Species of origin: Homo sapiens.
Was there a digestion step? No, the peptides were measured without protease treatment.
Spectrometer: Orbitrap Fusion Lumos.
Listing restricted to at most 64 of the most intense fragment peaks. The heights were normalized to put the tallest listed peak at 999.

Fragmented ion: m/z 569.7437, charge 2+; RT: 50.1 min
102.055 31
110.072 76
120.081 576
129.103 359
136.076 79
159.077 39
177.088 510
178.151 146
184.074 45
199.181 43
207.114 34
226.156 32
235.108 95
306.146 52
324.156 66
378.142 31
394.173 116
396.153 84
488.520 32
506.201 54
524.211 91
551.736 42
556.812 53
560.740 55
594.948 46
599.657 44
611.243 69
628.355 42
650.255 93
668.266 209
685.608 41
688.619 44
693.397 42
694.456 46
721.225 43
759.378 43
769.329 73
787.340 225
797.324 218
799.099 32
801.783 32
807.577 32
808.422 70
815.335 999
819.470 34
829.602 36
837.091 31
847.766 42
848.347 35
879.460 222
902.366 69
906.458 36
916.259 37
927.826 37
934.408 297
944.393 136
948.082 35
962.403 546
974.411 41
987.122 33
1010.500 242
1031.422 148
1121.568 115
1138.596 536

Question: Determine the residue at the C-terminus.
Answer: Alanine, written A.

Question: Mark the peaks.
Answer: 177.088 is y2, 324.156 is y3, 396.153 is b3, 524.211 is b4, 611.243 is b5, 668.266 is b6, 815.335 is b7, 962.403 is b8, 159.077 is y2-H2O, 306.146 is y3-H2O, 378.142 is b3-H2O, 506.201 is b4-H2O, 650.255 is b6-H2O, 797.324 is b7-H2O, 944.393 is b8-H2O, 1031.422 is b9-H2O, 102.055 is a1, 787.340 is a7, 934.408 is a8, 560.740 is parent-H2O++, 207.114 is int. FS-CO, 235.108 is int. FS, 110.072 is immonium H, 120.081 is immonium F

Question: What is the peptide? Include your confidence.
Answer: EEHQSGFFSA [firm, 99%]
Probable second peptide in the scan: KMADIEYRL [z=2] - 693.397 is y5, 808.422 is y6, 879.460 is y7, 1010.500 is y8